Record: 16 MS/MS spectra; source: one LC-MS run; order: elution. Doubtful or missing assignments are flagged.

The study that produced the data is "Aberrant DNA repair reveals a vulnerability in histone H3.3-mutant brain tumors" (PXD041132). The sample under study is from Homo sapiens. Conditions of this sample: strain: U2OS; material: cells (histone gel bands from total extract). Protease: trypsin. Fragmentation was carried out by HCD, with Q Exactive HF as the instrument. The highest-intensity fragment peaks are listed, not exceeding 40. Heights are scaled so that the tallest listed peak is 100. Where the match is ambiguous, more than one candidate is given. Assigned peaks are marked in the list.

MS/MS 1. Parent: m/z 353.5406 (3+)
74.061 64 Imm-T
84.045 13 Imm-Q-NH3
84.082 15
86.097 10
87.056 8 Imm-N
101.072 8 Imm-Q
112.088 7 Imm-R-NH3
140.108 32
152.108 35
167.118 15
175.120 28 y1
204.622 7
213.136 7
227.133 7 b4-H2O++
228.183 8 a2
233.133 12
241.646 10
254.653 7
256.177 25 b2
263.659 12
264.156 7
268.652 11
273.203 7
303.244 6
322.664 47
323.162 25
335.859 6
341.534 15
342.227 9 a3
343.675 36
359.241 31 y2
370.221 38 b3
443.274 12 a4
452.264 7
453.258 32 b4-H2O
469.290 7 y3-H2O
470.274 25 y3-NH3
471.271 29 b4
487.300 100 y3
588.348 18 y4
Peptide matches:
1. RVNTTQK(prop)R: 90%

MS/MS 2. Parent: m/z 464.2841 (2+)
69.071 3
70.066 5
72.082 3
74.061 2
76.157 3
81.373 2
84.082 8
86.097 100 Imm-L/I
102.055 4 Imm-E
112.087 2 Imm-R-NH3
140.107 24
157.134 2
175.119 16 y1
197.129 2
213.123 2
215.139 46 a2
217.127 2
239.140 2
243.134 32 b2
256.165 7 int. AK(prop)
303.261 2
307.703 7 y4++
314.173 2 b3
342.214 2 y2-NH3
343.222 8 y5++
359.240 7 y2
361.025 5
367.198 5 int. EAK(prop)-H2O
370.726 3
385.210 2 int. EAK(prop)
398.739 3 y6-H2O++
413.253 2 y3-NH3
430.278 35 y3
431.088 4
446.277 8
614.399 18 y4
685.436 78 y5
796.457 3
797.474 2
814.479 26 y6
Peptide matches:
1. IEAK(prop)AK(prop)R: 90%

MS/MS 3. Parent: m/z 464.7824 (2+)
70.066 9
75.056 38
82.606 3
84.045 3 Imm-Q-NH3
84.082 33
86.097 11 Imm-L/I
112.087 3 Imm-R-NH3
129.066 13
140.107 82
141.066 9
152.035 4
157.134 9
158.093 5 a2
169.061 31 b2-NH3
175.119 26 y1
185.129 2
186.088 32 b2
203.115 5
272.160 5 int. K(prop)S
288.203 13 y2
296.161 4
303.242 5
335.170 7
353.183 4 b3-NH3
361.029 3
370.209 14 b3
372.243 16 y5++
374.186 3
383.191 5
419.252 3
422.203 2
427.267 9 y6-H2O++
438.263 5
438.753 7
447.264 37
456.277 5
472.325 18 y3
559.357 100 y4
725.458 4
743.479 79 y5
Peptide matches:
1. GQK(prop)SK(prop)LR: 90%

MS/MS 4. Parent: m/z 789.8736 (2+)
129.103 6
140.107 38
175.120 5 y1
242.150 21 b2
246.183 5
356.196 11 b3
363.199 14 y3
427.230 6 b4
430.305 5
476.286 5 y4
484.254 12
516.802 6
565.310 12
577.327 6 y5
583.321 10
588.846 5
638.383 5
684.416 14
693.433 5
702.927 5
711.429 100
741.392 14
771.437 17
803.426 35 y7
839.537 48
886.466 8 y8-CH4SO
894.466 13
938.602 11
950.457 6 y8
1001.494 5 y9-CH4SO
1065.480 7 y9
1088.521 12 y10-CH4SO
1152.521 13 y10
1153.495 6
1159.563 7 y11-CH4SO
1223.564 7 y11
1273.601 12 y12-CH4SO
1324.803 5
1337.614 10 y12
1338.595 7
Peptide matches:
1. GK(prop)NASDM(ox)PETITSR: 90%

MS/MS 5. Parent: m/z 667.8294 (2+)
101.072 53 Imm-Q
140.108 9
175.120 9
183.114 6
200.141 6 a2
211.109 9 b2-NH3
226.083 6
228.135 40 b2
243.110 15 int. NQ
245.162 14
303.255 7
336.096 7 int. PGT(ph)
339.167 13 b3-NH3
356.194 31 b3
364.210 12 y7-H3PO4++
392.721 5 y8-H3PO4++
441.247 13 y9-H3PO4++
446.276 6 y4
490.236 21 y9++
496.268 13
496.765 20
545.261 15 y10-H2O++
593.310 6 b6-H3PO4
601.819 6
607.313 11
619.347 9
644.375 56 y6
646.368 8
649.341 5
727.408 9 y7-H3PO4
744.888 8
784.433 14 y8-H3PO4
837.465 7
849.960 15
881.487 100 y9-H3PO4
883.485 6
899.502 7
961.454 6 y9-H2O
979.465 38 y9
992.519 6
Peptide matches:
1. LNQPGT(ph)PTRTAV: 99%

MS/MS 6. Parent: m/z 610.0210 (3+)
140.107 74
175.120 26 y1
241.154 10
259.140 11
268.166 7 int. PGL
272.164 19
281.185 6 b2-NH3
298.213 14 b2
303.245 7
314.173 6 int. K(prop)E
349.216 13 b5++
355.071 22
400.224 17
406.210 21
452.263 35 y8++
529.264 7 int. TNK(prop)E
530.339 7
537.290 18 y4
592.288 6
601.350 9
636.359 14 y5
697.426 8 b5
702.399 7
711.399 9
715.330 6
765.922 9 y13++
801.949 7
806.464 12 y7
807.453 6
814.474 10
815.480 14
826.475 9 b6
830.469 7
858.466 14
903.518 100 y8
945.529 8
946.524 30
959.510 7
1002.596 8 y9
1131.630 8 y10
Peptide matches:
1. LK(prop)TNK(prop)EVPGLVHQPR: 85%

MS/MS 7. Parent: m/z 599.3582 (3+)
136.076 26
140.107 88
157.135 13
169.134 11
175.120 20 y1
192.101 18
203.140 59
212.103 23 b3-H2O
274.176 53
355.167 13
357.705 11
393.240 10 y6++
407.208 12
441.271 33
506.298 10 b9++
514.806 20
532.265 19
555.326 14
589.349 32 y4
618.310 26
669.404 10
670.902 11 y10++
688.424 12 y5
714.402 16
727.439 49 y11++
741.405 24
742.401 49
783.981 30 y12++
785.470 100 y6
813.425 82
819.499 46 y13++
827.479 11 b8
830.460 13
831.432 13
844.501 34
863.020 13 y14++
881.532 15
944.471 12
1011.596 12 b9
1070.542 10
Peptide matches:
1. ASAILRSQK(prop)PVMVK(prop)R: 90%

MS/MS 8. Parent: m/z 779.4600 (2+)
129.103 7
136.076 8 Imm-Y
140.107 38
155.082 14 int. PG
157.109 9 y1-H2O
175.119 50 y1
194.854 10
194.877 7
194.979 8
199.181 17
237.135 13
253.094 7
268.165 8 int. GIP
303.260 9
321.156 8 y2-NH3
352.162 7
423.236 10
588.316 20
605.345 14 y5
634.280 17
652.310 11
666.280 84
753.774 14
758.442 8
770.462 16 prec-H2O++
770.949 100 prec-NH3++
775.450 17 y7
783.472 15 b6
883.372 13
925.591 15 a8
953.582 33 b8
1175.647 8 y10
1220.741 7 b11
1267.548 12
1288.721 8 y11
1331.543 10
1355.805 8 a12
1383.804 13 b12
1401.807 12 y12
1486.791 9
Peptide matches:
1. RIISK(prop)EGIPGLYR: 85%

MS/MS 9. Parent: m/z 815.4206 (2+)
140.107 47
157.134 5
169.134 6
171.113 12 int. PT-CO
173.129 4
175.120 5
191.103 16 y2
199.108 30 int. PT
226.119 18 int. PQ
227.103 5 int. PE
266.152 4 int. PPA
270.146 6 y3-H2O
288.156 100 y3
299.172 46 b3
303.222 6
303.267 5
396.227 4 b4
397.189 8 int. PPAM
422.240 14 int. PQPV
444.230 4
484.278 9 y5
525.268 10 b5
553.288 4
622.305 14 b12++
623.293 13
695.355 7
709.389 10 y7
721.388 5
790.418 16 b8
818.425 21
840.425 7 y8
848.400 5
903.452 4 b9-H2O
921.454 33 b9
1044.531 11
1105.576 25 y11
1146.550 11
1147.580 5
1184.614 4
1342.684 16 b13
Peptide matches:
1. GGK(prop)PEPPAMPQPVPTA: 85%

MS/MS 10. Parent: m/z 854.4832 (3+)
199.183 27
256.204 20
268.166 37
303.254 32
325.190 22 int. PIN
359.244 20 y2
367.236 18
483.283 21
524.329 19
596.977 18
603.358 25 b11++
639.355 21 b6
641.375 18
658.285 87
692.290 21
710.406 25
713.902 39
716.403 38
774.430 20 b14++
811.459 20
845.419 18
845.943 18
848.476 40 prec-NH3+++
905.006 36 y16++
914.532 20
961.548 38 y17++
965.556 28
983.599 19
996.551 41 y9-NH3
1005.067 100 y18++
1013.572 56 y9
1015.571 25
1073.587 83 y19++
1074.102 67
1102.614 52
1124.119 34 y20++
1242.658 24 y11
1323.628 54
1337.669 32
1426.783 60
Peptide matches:
1. ISLTHSLTRVPINDGNGEAILK(prop)R with an M+1 precursor: 40%

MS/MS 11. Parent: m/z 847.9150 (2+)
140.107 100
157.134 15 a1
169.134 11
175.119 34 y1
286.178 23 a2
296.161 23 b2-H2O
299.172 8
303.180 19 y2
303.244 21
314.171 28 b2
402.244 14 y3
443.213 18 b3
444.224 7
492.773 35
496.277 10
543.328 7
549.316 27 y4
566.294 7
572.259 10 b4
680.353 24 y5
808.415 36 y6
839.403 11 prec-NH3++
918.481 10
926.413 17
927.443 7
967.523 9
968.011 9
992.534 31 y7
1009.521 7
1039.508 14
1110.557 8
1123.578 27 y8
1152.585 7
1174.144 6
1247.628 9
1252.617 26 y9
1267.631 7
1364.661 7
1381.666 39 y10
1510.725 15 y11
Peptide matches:
1. K(prop)EEEMK(prop)QMFVQR: 75%
2. (prop)-KEEEMK(prop)QMFVQR: 15%
Too few site-determining ions to place the modification firmly.

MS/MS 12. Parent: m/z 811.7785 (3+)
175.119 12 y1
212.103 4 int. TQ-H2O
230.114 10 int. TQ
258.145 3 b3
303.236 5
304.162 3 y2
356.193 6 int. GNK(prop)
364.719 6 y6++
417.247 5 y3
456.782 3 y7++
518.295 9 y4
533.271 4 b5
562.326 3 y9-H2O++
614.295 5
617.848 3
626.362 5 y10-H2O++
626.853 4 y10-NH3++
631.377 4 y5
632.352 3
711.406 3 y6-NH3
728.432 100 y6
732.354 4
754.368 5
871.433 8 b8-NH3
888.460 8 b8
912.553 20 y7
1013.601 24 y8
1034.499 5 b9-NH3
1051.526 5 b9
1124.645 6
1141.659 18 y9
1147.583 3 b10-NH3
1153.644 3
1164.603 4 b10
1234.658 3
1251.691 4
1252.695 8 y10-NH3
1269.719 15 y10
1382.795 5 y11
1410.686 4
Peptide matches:
1. GVTQFGNK(prop)YIQQTK(prop)PLTLER: 90%

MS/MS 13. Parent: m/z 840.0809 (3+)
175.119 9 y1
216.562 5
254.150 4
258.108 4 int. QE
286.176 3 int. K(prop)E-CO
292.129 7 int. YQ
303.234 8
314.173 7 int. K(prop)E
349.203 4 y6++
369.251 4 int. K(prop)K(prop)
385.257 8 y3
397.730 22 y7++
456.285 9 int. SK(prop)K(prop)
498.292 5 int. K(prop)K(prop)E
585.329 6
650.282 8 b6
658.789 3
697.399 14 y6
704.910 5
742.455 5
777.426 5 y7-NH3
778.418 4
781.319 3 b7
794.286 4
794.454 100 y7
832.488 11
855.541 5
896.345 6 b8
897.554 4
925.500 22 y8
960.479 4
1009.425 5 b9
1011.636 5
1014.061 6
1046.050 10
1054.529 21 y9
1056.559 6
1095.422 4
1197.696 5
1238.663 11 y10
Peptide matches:
1. SAYQEAMDISK(prop)K(prop)EMPPTNPIR: 90%

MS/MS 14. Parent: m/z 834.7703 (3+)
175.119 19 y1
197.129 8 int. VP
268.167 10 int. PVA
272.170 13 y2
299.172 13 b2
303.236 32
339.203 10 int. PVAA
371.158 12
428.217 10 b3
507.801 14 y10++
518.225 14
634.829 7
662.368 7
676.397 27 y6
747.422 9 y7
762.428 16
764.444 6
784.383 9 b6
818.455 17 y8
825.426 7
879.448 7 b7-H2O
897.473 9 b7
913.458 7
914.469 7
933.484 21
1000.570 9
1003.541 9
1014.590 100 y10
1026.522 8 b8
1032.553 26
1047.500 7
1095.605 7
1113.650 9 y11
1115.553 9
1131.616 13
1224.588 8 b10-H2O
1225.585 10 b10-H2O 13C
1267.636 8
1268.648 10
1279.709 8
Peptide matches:
1. NK(prop)EIQDLEESFVPVAAPLGHPR: 85%

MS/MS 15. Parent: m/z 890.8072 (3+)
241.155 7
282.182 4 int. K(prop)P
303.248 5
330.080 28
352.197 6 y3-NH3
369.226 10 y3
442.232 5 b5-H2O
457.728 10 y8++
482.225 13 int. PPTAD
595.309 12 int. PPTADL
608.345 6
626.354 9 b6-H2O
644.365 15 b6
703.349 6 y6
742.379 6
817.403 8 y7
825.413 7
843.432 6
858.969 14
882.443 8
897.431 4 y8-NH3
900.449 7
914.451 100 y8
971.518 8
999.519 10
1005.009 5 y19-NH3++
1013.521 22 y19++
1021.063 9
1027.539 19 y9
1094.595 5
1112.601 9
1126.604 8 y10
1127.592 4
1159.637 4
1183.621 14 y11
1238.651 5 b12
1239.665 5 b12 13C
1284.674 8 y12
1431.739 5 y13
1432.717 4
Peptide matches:
1. ASTSLK(prop)PPTADLFTGVLPNGYNPPR with an M+1 precursor: 40%

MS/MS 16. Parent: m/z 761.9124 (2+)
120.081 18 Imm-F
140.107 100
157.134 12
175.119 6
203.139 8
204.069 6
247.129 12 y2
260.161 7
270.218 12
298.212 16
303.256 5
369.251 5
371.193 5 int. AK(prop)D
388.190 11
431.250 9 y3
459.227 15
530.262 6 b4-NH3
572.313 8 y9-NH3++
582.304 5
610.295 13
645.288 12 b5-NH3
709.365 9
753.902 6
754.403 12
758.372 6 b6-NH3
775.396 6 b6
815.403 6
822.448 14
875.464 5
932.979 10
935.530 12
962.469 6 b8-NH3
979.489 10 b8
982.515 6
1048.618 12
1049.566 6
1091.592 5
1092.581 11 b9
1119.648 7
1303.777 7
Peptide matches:
1. QYAK(prop)DIGFIK(prop)LD: 40%